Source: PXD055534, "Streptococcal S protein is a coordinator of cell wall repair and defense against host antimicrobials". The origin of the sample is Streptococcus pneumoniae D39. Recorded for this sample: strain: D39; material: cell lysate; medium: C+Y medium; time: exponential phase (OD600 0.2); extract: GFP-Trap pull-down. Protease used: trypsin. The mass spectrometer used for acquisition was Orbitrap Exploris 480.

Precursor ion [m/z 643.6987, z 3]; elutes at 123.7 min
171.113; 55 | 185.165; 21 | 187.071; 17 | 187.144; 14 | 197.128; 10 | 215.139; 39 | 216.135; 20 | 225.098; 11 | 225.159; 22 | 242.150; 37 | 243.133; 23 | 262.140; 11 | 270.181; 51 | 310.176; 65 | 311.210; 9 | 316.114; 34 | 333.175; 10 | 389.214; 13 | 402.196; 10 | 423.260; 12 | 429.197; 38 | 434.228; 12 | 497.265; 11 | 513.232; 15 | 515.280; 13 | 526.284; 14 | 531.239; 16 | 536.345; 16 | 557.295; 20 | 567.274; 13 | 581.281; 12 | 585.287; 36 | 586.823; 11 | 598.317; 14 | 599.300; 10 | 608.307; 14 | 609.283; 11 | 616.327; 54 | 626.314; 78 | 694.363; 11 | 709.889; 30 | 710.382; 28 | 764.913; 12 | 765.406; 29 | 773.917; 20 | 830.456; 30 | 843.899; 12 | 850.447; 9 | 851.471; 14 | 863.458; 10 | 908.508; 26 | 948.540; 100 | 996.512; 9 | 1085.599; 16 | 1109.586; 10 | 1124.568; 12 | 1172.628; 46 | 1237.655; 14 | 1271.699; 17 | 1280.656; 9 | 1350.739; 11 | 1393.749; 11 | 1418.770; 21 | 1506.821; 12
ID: IGVLQFVSHPSLDLIYK, 0.99
Modified residues: none
Elemental formula: C92H145N21O24
Calculated mass: 1928.0771 Da
Precursor error: -1.5 ppm
Share of listed intensity explained: 45%
Bond coverage: 12 of 16
Observed mass: 1928.074 Da
Fragment assignments: 171.113 (b(2)); 225.098 (internal-SH); 242.150 (internal-LQ); 270.181 (b(3)); 310.176 (y(2)); 423.260 (y(3)); 526.284 (internal-PSLDL); 536.345 (y(4)); 586.823 (y(10)^2+); 709.889 (y(12)^2+); 764.913 (y(13)-18^2+); 765.406 (y(13)-17^2+); 773.917 (y(13)^2+); 830.456 (y(14)^2+); 908.508 (y(16)^2+); 948.540 (y(8)); 1085.599 (y(9)); 1172.628 (y(10)); 1271.699 (y(11)); 1393.749 (b(13)); 1418.770 (y(12)); 1506.821 (b(14))